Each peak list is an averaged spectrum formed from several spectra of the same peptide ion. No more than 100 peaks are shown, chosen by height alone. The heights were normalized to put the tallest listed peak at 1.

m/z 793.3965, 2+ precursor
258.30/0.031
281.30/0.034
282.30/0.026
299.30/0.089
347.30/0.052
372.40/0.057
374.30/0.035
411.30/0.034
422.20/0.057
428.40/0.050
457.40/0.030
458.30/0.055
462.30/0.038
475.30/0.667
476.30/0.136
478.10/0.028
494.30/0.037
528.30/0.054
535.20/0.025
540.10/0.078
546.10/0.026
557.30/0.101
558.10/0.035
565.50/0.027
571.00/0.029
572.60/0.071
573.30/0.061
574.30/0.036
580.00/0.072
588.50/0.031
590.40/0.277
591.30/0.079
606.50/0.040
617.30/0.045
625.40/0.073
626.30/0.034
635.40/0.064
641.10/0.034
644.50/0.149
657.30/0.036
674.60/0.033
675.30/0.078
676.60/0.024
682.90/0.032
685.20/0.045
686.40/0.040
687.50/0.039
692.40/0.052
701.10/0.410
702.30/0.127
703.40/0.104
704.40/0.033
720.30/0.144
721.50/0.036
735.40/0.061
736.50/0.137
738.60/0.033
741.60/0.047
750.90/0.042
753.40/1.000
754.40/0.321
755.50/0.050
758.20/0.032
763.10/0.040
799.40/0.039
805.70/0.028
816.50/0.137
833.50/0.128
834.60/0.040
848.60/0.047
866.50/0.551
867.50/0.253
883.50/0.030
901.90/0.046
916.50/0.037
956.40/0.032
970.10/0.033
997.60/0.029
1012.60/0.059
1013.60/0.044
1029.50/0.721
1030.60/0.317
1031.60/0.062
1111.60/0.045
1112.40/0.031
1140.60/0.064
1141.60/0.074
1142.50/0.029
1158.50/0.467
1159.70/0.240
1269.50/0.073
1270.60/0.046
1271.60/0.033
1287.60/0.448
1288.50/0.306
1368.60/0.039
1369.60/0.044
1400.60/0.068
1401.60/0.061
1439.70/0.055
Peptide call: NALEEYIYDTRAK (prob. 0.99)
Chemical formula: C70H108N18O24
Cleavages seen: 12 of 12
Source protein: Heat shock protein homolog pss1 (pss1, O59838)
Organism: Schizosaccharomyces pombe
Order not fixed by the main ion series: none
Peak assignments: b3 = 299.30; y3 = 374.30; y4-17 = 458.30; y4 = 475.30; y4 iso1 = 476.30; b5 = 557.30; y5-17 = 573.30; y5 = 590.40; y5 iso1 = 591.30; y10(2+) = 644.50; y11(2+) = 701.10; b6 = 720.30; y6-18 = 735.40; y12(2+) = 736.50; y6 = 753.40; y6 iso1 = 754.40; b7-17 = 816.50; b7 = 833.50; b7 iso1 = 834.60; y7 = 866.50; y7 iso1 = 867.50; y8-17 = 1012.60; y8-17 iso1 = 1013.60; y8 = 1029.50; y8 iso1 = 1030.60; b9 = 1111.60; b9 iso1 = 1112.40; y9-18 = 1140.60; y9-17 = 1141.60; y9-17 iso1 = 1142.50; y9 = 1158.50; y9 iso1 = 1159.70; y10 = 1287.60; y10 iso1 = 1288.50; b11 = 1368.60; b12 = 1439.70

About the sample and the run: Biological source: Schizosaccharomyces pombe. MS/MS fragmentation: CID. Fragment m/z values are accurate only to about 0.5.